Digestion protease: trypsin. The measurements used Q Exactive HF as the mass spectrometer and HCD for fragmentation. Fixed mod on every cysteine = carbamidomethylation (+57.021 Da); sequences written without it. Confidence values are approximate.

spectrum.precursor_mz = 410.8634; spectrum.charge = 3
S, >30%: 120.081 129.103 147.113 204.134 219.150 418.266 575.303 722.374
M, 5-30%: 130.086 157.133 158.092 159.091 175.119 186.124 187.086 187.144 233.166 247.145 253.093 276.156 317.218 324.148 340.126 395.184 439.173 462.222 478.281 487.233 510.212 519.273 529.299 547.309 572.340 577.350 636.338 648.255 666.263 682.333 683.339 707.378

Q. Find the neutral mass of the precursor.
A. First m/z − 1.00728, then × 3: 1229.568 Da.

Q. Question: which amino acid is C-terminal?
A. Lysine, symbol K.

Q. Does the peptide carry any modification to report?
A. No reportable modification.

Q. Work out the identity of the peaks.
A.
- y1 +K, 147.11
- y2 +G, 204.13
- y3 +I, 317.22
- y4 +T, 418.27
- y5 +E, 547.31
- y9²⁺, 487.23
- b3 +AWH, 395.18
- b4 +D, 510.21
- y1-H2O, 129.10
- y1-NH3, 130.09
- y2-H2O, 186.12
- y5-H2O, 529.30
- b6-H2O, 666.26
- internal HDS, 340.13
- internal WHD, 439.17
- Imm-W, 159.09

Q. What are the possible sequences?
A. AWHDSSETIGK
Est. probability: 99%

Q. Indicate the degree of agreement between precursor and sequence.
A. The computed m/z is 410.8632; the error is therefore +0.6 ppm.

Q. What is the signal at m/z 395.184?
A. The peak at m/z 395.184 is b3: the first 3 residues (AWH), charge 1+.